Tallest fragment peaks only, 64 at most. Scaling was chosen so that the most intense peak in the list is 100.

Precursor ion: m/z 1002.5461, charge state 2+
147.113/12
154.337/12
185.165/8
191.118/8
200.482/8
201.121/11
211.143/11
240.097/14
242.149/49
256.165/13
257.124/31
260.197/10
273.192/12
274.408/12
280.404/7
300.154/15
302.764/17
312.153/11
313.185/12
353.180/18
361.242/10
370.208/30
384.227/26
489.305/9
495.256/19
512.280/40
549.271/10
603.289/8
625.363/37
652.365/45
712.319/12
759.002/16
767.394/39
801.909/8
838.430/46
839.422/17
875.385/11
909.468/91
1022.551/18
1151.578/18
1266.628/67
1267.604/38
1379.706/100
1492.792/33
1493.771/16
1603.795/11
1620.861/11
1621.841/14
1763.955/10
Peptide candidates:
- AALQQILDEIAADYQTLK - 0.90
Modified residues: none | Elemental formula: C89H146N22O30 | Monoisotopic mass: 2003.0575 Da | Error: +10.0 ppm | Matched intensity: 71% | Bonds covered: 15 of 17 | Protein match: Muscle-specific protein 300 kDa (Msp300, M9MRD1) | Taxon: Drosophila melanogaster | Measured neutral mass: 2003.078 Da | Order not shown by the fragments: A1-L3
Labelled peaks: 147.113 (y1), 242.149 (internal LQ), 256.165 (b3), 257.124 (internal QQ), 260.197 (y2), 313.185 (internal ALQ), 361.242 (y3), 370.208 (internal LQQ), 384.227 (b4), 489.305 (y4), 495.256 (b5-NH3), 512.280 (b5), 625.363 (b6), 652.365 (y5), 767.394 (y6), 801.909 (y14-H2O++), 838.430 (y7), 909.468 (y8), 1022.551 (y9), 1151.578 (y10), 1266.628 (y11), 1379.706 (y12), 1492.792 (y13), 1603.795 (y14-NH3), 1620.861 (y14)

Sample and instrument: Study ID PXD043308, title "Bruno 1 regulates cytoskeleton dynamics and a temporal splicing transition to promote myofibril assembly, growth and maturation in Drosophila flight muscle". The sample derives from Drosophila melanogaster. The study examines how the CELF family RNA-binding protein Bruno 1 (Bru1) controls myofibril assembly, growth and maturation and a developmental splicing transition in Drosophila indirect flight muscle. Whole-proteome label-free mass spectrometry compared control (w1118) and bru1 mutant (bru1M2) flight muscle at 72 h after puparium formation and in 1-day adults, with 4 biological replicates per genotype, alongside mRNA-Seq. Recorded for this sample: material: flight muscle. Protease used: trypsin. Mass spectrometer Q Exactive HF, fragmentation HCD.